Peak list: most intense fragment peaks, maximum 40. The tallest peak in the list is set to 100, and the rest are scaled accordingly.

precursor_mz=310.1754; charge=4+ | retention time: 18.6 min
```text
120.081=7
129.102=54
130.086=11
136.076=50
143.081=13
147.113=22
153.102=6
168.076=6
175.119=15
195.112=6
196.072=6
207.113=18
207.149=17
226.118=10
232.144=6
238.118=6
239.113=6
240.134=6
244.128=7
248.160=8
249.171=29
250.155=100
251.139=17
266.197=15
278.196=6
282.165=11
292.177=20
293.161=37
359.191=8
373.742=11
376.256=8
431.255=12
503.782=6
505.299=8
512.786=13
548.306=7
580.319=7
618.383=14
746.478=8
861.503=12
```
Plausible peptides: {"AAAYDKLEKTK": "very strong"}
Modifications: none | Calculated monoisotopic mass: 1236.6714 Da | Mass error: +0.9 ppm | Intensity explained: 42% | Source protein: Myosin-11 (MYH11, P35749) | Protein's organism: Homo sapiens | Residues the ladder does not order: none
What each peak is: y1-H2O = 129.102; imm Y = 136.076; y1 = 147.113; y5 = 618.383; b2 = 143.081; y8 2+ = 512.786; y7 = 861.503; y7 2+ = 431.255; y6 2+ = 373.742; y1-NH3 = 130.086; y4 = 505.299; y2 = 248.160; y3 = 376.256; internal EKT = 359.191; y6 = 746.478; y9 2+ = 548.306; y8-H2O 2+ = 503.782

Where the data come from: Sample species: Homo sapiens. The protease here was trypsin. Fragmentation was done with HCD.